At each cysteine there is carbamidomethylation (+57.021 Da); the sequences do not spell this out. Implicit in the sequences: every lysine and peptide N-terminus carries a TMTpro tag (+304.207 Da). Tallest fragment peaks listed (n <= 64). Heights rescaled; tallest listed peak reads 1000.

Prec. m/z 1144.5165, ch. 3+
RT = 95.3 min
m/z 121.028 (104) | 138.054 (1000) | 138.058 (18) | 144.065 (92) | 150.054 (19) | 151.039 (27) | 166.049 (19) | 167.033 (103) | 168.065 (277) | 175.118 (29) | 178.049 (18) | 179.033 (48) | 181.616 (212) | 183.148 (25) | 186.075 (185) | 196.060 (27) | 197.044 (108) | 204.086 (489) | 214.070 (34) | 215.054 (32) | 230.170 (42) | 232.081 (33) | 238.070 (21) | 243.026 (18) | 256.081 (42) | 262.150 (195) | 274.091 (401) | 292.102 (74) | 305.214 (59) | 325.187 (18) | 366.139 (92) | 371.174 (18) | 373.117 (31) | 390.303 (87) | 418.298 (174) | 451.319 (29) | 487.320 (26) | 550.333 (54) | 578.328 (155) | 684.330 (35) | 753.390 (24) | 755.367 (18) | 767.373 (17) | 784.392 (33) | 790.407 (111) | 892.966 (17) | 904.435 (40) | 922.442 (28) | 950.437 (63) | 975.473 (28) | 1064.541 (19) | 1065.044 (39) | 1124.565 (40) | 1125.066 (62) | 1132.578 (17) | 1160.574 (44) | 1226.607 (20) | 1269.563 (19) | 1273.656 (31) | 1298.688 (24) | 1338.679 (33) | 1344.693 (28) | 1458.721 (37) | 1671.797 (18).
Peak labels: -
Rank 1: unassigned
Measured neutral mass: 3430.528 Da

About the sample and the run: Source species: Homo sapiens. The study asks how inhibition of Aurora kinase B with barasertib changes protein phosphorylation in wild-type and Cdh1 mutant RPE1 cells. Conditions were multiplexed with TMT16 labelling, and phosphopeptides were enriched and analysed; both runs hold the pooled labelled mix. Experimental condition: strain: RPE1; material: cells; tmt mix: wild type and Cdh1 mutant, barasertib and untreated. The peptides come from proteins digested with trypsin. Instrument used: Orbitrap Eclipse. Fragmentation used: HCD.